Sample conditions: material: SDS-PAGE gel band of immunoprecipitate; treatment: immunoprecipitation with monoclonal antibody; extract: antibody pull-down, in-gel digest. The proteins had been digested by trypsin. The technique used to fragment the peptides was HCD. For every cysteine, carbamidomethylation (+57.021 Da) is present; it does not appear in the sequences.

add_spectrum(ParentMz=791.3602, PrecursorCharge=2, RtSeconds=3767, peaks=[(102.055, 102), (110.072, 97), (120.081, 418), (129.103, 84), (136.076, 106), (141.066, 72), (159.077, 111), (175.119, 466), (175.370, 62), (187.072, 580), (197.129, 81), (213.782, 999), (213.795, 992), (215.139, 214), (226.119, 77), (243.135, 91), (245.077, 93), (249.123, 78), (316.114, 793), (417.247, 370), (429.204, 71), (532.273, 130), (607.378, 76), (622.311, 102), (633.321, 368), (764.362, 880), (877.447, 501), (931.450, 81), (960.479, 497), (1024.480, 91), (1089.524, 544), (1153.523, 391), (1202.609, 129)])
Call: ADEIEM[Oxidation]IMTDLER (prob. 99%)
Chemical formula: C64H108N16O26S2
Mass error: -0.2 ppm
Intensity explained: 66%
From protein: Homeobox protein cut-like 1 (CUX1, P39880)
Location: 226-238
Taxon: Homo sapiens
Observed mass: 1580.706 Da
Peak assignments:
- 175.119: y1
- 417.247: y3
- 532.273: y4
- 633.321: y5
- 764.362: y6
- 877.447: y7
- 1024.480: y8
- 1153.523: y9
- 187.072: b2
- 316.114: b3
- 429.204: b4
- 960.479: y8-CH4SO
- 1089.524: y9-CH4SO
- 1202.609: y10-CH4SO
- 159.077: a2
- 215.139: int. EI-CO
- 243.135: int. EI
- 245.077: int. DE
- 102.055: immonium E